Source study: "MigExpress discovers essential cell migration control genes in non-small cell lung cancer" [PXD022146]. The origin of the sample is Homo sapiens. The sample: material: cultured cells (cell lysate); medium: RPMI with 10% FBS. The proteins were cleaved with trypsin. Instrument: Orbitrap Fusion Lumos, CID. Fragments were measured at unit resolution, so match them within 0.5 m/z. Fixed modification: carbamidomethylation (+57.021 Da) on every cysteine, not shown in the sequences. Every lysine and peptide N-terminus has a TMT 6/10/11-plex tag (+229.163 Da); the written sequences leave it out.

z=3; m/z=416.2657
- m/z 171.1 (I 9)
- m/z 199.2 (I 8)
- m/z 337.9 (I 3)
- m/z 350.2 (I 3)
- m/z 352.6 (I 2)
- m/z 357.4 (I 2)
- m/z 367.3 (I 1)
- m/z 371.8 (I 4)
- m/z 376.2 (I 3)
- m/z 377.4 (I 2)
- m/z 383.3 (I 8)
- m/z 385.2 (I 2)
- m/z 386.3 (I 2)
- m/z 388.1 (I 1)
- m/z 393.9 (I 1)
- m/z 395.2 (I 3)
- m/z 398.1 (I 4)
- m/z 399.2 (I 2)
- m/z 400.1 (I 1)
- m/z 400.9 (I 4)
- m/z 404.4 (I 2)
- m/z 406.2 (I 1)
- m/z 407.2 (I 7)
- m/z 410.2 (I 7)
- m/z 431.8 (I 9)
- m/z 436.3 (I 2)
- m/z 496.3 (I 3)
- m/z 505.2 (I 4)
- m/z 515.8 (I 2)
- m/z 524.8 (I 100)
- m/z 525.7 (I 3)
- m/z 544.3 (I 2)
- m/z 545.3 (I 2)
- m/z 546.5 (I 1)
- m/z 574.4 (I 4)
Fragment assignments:
376.2	y1 +K
505.2	y2 +E
371.8	b6 2+
436.3	b7 2+ +E
Match: TAIGAVEK
Confidence: probable
PTMs: only the fixed ones; Chemical formula: C50[13C]8H101N11[15N]2O16; Calculated monoisotopic mass: 1245.7698 Da; Precursor mass error: +4.4 ppm; Share of listed intensity explained: 6%; Backbone bonds with an ion: 2 of 7; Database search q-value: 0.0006; Source protein: Transmembrane and coiled-coil domain-containing protein 3 (TMCO3, Q6UWJ1); Residues whose order the peaks leave open: T1-V6